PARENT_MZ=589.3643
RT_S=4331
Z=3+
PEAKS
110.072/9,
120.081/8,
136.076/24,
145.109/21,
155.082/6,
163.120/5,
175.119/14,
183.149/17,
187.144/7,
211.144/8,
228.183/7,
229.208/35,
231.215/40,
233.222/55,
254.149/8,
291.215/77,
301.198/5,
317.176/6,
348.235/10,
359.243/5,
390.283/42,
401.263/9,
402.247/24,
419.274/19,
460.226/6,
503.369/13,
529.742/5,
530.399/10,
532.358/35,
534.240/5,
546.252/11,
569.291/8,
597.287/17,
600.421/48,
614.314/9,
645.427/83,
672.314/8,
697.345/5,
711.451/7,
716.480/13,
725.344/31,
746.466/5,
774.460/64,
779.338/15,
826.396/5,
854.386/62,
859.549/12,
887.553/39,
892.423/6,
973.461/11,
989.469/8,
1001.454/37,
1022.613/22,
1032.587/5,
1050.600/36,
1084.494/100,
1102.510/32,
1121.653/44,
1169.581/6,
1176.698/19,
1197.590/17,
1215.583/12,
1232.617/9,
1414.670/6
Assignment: [iTRAQ4plex]-LK[iTRAQ4plex]DELYAILQK[iTRAQ4plex]
Assignment confidence: almost certain
Mods: an iTRAQ 4-plex tag on the N-terminus, an iTRAQ 4-plex tag on K2 and an iTRAQ 4-plex tag on K11; Mass error: -0.2 ppm; Intensity explained: 40%
Fragment matches:
m/z 291.215: y1
m/z 419.274: y2
m/z 532.358: y3
m/z 716.480: y5
m/z 530.399: b2
m/z 645.427: b3
m/z 774.460: b4
m/z 887.553: b5
m/z 1050.600: b6
m/z 1121.653: b7
m/z 401.263: y2-H2O
m/z 402.247: y2-NH3
m/z 1032.587: b6-H2O
m/z 746.466: a4
m/z 859.549: a5
m/z 1022.613: a6
m/z 136.076: imm(Y)
m/z 145.109: intact tag
Another precursor seems to contribute: [iTRAQ4plex]-NNSHQEFTLQATLQPIVK[iTRAQ4plex] (4+), giving y2 390.283, b3 460.226, y3 503.369, b4 597.287, y4 600.421, b5 725.344, b6 854.386, b7 1001.454, b8 1102.510, b9 1215.583

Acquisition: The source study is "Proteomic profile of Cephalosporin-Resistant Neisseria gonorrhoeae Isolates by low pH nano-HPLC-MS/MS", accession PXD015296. The sample originates from Neisseria gonorrhoeae. Recorded for this sample: material: cells; medium: GC agar; time: 20 h growth; extract: whole-cell lysate, tryptic peptides; itraq channels: reference strain ATCC 49226 (114) and three cephalosporin-resistant clinical isolates (115, 116, 117). Proteins were subjected to digestion with trypsin. Measurements were performed with Q Exactive as the instrument.